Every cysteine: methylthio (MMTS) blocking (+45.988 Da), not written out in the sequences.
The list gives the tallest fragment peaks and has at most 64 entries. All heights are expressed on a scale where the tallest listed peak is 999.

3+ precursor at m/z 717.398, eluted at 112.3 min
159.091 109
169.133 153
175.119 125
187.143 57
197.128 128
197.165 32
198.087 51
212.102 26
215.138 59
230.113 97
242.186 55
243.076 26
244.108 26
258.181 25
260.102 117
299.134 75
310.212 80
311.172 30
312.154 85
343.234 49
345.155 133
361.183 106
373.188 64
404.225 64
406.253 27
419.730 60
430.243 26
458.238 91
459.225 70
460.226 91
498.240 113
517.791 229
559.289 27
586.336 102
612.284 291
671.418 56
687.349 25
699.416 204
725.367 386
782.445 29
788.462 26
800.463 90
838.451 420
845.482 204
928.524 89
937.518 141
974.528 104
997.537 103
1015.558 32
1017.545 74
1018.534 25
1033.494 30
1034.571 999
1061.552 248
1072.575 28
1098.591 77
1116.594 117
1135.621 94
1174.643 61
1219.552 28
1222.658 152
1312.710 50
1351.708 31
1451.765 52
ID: KITGWITQSTPVLLNHGER
Confidence: firm
Other candidates: nothing close
Mods: none
Monoisotopic mass: 2149.1644 Da
Backbone bonds with an ion: 15 of 18
Protein match: 26S proteasome regulatory subunit RPN1 (RPN1, P38764)
Residues: 944-962
Peak annotations:
ion	m/z
Imm-W	159.091
int. PV-CO	169.133
y1	175.119
int. IT-CO	187.143
int. PV	197.128
int. TQ-H2O	212.102
int. IT	215.138
int. TQ	230.113
b2	242.186
int. GW	244.108
int. PVL	310.212
b3	343.234
int. TGW	345.155
y3	361.183
y7²⁺	419.730
int. ITGW	458.238
y4	498.240
y9²⁺	517.791
b5	586.336
y5	612.284
b6	699.416
y6	725.367
b7-H2O	782.445
b7	800.463
y7	838.451
b8	928.524
y8	937.518
b9-H2O	997.537
b9	1015.558
y9-NH3	1017.545
y9	1034.571
b10-H2O	1098.591
b10	1116.594
y10	1135.621
y11	1222.658
b12	1312.710
y13	1451.765

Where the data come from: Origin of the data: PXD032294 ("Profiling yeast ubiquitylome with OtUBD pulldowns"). The sample analysed here came from Saccharomyces cerevisiae. Experimental condition: material: whole cell lysate, affinity pulldown eluate; medium: YPD; time: mid-exponential phase. Digestion was done with trypsin. The experiment used Q Exactive as its mass spectrometer.